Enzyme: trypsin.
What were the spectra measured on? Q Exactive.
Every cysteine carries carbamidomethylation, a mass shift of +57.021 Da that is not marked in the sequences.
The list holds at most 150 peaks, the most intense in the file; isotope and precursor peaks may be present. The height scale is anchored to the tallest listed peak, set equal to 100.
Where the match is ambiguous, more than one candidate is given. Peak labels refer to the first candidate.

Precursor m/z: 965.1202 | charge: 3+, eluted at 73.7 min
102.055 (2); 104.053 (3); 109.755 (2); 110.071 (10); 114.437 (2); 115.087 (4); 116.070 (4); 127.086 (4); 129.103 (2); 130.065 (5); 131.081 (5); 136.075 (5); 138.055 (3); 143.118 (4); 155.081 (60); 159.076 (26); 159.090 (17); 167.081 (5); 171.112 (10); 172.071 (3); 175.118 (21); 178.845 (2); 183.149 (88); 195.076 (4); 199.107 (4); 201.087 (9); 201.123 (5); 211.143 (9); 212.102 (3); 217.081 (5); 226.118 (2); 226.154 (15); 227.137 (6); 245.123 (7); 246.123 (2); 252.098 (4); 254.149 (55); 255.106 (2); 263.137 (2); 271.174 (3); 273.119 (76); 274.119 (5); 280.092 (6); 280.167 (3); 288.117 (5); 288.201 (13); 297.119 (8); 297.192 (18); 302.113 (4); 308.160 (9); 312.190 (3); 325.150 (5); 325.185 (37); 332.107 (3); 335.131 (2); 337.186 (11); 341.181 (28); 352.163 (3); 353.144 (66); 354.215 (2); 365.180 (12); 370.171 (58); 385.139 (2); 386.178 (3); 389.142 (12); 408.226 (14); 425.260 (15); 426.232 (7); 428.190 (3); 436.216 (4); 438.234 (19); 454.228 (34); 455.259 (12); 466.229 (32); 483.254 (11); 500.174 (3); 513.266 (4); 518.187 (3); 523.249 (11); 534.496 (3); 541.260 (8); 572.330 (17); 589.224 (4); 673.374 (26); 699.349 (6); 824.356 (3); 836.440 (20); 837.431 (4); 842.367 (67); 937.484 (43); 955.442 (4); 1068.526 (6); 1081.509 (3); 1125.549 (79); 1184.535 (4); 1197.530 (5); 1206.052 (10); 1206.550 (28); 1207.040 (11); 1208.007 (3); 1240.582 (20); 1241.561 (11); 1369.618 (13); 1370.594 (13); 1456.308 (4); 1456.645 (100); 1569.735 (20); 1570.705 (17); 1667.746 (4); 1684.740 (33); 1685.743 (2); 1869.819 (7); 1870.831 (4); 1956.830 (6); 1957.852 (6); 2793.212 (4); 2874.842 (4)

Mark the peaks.
ion	m/z
y1+	175.118
y2+	288.201
y3+	425.260
y4+	572.330
y5+	673.374
y6+	836.440
y7+	937.484
y8+	1068.526
y9+	1125.549
y10+	1240.582
y11+	1369.618
y12+	1456.645
y13+	1569.735
y14+	1684.740
y21++	1206.052
b2+	159.076
b3+	273.119
b4+	370.171
b5+	483.254
y2-NH3+	271.174
y14-NH3+	1667.746
y21-NH3++	1197.530
b3-H2O+	255.106
b4-H2O+	352.163
b4-NH3+	353.144
b5-NH3+	466.229
a2+	131.081
a3+	245.123
a5+	455.259
int. PG-CO	127.086
int. VA-CO	143.118
int. PG	155.081
int. VA	171.112
int. GN	172.071
int. PI-CO	183.149
int. AE	201.087
int. IS	201.123
int. PI	211.143
int. NP	212.102
int. ES	217.081
int. SW-CO	246.123
int. PGV	254.149
int. SW	274.119
int. AES	288.117
int. WD	302.113
int. NPI	325.185
int. SED	332.107
int. TFH	386.178
int. SWD	389.142
int. PGVAE	454.228
int. ESWD	518.187
int. PGVAES	541.260
Imm-E	102.055
Imm-M	104.053
Imm-H	110.071
Imm-Y	136.075
Imm-W	159.090
y21++ isotope	1206.550
y14+ isotope	1685.743

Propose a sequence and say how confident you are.
TGNPIPGVAESWDISEDGMTYTFHLR (prob. 99%)

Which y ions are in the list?
y1, y2, y3, y4, y5, y6, y7, y8, y9, y10, y11, y12, y13, y14 and y21.

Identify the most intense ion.
The ion at m/z 1456.645 is y12+, corresponding to the last 12 residues (SEDGMTYTFHLR), charge 1+.

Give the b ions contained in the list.
b2, b3, b4 and b5.